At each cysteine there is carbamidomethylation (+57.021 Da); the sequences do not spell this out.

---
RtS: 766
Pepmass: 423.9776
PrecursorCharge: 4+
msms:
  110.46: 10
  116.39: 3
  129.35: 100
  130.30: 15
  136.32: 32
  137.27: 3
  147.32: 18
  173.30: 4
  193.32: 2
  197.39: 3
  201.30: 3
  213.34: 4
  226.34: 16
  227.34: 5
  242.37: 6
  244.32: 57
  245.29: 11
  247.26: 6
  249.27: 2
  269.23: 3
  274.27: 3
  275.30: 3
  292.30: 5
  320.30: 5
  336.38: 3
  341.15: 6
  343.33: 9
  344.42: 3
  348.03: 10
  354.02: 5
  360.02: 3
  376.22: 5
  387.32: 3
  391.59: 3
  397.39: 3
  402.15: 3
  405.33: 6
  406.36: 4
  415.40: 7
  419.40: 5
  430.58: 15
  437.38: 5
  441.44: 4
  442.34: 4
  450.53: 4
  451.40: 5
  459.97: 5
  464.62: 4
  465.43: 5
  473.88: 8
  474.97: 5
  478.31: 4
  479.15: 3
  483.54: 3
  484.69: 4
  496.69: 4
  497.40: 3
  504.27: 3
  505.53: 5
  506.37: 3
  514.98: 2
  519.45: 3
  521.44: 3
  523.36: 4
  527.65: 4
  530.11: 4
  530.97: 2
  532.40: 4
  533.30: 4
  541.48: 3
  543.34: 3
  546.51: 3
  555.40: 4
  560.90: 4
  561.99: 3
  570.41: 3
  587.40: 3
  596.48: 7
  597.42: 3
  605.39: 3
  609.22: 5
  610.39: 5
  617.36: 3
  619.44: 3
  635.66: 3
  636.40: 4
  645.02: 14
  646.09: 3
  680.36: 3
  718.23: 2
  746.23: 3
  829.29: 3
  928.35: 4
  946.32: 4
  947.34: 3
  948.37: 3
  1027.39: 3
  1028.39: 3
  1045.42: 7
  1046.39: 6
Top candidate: IKYPDQHMHTVVPK
P(correct): 99%
Molecular formula: C77H121N21O20S | Theoretical neutral mass: 1691.8817 Da | Error: -0.3 ppm | Share of listed intensity explained: 42% | Cleavages seen: 5 of 13 | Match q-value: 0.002 | Source protein: Integrator complex subunit 4 (IntS4, Q9W3E1) | Taxon: Drosophila melanogaster | Residues whose order the peaks leave open: I1-K2, P4-V11
Fragment assignments: 129.35 (y_1-H2O), 136.32 (immonium Y), 147.32 (y_1), 226.34 (y_2-H2O), 242.37 (b_2), 244.32 (y_2), 343.33 (y_3), 405.33 (b_3), 430.58 (y_11^3+), 645.02 (y_11^2+)

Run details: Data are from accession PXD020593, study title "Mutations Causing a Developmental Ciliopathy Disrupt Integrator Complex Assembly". Species listed for the study: Drosophila melanogaster and Homo sapiens. Enzymatic digestion was performed using trypsin. The instrument in this experiment was Orbitrap Fusion. Fragment tolerance: 0.5 m/z.